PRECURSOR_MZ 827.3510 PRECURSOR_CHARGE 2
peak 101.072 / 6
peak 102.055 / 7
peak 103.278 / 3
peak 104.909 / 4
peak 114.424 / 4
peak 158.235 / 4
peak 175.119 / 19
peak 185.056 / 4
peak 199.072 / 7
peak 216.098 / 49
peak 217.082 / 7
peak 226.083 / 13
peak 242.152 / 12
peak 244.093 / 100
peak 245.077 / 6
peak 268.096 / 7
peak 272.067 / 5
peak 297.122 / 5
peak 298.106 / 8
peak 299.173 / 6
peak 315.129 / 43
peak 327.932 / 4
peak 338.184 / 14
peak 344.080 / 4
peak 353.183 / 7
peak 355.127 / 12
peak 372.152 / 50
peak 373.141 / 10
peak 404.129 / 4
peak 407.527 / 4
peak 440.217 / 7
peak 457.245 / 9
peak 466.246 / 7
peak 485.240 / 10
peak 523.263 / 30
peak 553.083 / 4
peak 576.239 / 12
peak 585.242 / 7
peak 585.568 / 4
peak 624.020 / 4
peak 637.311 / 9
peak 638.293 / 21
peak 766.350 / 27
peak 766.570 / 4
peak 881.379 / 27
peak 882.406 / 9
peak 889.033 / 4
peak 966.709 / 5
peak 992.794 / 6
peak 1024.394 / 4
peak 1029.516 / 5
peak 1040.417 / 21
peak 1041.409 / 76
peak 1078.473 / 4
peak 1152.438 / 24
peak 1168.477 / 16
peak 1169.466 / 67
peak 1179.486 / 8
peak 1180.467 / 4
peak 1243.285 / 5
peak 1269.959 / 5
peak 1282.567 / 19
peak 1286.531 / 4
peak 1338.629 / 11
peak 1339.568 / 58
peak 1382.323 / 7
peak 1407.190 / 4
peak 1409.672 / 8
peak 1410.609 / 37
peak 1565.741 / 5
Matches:
* NEAGLQC(cam)DQN(deam)GQYR: 95%
Modified residues: carbamidomethylation on C7 and deamidation on N10 | Monoisotopic mass: 1652.6849 Da | Precursor error: +1.5 ppm | Matched intensity: 76% | Bonds covered: 12 of 13 | Protein match: Thyroglobulin (TG, P01266) | Location: 1517-1530 | Neutral mass: 1652.687 Da
Assignments: 101.07 immonium Q | 102.06 immonium E | 175.12 y1 | 216.10 a2 | 226.08 b2-H2O | 242.15 LQ internal | 244.09 b2 | 297.12 b3-H2O | 298.11 b3-NH3 | 299.17 GLQ internal | 315.13 b3 | 338.18 y2 | 355.13 b4-NH3 | 372.15 b4 | 457.25 a5 | 466.25 y3 | 485.24 b5 | 523.26 y4 | 576.24 y9-H2O++ | 585.24 y9++ | 638.29 y5 | 766.35 y6 | 881.38 y7 | 1024.39 y8-NH3 | 1041.41 y8 | 1152.44 y9-NH3 | 1169.47 y9 | 1282.57 y10 | 1339.57 y11 | 1410.61 y12

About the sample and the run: The sample was taken from Homo sapiens. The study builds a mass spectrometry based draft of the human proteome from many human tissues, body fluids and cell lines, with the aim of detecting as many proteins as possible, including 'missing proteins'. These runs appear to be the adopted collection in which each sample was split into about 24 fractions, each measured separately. Proteolysis was carried out with trypsin. MS2 fragmentation method: HCD.